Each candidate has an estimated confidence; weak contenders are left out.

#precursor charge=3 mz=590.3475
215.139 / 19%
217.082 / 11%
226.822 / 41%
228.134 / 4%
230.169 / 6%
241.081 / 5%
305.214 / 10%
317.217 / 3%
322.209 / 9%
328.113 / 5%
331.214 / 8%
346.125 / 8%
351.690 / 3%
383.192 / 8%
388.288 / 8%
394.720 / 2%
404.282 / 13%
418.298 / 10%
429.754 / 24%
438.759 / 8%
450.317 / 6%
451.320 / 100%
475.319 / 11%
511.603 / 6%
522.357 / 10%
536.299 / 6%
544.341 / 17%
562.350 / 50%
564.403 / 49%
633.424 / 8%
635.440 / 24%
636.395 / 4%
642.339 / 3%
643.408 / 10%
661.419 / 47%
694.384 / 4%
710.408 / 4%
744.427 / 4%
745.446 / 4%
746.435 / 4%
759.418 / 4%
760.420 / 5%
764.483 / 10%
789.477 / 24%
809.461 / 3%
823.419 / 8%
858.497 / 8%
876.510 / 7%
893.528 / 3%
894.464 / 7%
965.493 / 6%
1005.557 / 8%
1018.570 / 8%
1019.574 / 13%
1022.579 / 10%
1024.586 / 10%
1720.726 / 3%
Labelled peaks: 217.08 internal-SE, 228.13 internal-VQ, 305.21 whole tag, 328.11 internal-SEE-H2O, 346.13 internal-SEE, 418.30 b1, 451.32 y1, 475.32 b2, 544.34 b3-H2O, 562.35 b3, 564.40 y2, 633.42 a4, 635.44 y3, 643.41 b4-H2O, 661.42 b4, 764.48 y4, 789.48 b5, 858.50 b6-H2O, 876.51 b6, 893.53 y5, 1005.56 b7
Best match: [TMTpro]-LGSVQSEEAIK[TMTpro] (near certain, 99%)
Elemental formula: C65[13C]14H135N15[15N]4O25
Monoisotopic mass: 1768.0228 Da
Matched intensity: 60%
Protein: Uncharacterized protein (Bd0164, Q6MRC4)
Protein positions: 56-66
Taxon: Bdellovibrio bacteriovorus
Neutral mass: 1768.021 Da

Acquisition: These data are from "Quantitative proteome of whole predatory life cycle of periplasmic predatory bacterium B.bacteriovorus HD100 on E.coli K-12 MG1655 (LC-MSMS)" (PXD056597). Taxon: Bdellovibrio bacteriovorus HD100. Experimental condition: strain: HD100 and K-12 MG1655; material: cell pellet; genotype: wild type; medium: Ca/HEPES buffer. The proteins were cleaved with trypsin. Mass spectrometer: Orbitrap Fusion Lumos.